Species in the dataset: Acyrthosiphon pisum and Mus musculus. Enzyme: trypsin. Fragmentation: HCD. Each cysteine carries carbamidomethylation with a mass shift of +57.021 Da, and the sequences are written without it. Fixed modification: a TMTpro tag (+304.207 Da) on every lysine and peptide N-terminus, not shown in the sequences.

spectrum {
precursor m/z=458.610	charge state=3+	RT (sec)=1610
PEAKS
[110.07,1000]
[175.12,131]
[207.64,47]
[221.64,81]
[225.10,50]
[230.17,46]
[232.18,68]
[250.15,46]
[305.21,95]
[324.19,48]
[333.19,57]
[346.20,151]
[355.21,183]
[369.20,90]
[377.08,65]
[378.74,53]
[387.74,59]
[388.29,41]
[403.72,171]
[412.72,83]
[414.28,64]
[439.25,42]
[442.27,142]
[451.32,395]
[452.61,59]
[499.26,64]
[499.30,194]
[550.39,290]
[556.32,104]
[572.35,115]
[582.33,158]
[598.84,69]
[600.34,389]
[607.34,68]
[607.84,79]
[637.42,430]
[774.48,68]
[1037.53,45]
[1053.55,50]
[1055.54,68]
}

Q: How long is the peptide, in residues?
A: Peptide length = 7 residues.

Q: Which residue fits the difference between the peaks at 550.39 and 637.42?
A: The gap equals 87.03 and corresponds to serine (S), which has a residue mass of 87.03.

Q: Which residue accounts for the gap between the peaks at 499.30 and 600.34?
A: The spacing comes out at 101.04. That corresponds to threonine (T), residue mass 101.05.

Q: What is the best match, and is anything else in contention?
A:
  HGTHSVK | very high

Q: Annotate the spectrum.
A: imm(H) 110.07, b1++ 221.64, int(HS) 225.10, b2++ 250.15, cleaved tag 305.21, b4++ 369.20, y4-H2O++ 378.74, y4++ 387.74, b5-H2O++ 403.72, b5++ 412.72, a1 414.28, b1 442.27, y1 451.32, precursor-H2O+++ 452.61, b2 499.30, y2 550.39, a3 572.35, b3-H2O 582.33, b3 600.34, y3 637.42, y4 774.48

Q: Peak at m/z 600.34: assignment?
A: m/z 600.34 represents b3, namely the first 3 residues (HGT), charge 1+.